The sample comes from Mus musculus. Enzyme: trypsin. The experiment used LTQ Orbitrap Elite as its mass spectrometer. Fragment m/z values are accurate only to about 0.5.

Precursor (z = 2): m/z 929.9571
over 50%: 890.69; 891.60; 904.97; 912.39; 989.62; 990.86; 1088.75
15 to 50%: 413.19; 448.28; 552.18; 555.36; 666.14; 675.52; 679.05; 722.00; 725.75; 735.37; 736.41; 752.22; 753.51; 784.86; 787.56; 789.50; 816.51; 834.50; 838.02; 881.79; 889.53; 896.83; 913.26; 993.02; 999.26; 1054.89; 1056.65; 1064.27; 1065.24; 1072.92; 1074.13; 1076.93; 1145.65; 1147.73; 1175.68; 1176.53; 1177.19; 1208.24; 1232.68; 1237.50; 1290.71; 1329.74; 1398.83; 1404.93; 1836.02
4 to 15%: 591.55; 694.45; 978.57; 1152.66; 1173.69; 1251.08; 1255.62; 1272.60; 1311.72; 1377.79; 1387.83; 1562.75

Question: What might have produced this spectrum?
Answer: EPLDDGGSVVTNYVVER[Label:13C(6)15N(4)]
Certainty: 99%

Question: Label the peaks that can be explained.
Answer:
* 675.52 = y5
* 753.51 = b8-H2O
* 789.50 = y6
* 890.69 = y7
* 891.60 = y7 13C
* 989.62 = y8
* 1088.75 = y9
* 1175.68 = y10
* 1176.53 = y10 13C
* 1232.68 = y11
* 1329.74 = b13-H2O
* 1387.83 = y13-NH3
* 1404.93 = y13

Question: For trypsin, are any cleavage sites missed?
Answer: Missed cleavages: none.

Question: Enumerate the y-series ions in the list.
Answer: y5, y6, y7, y8, y9, y10, y11 and y13.

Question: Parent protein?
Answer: Titin (Ttn, A2ASS6), residues 19121 to 19137.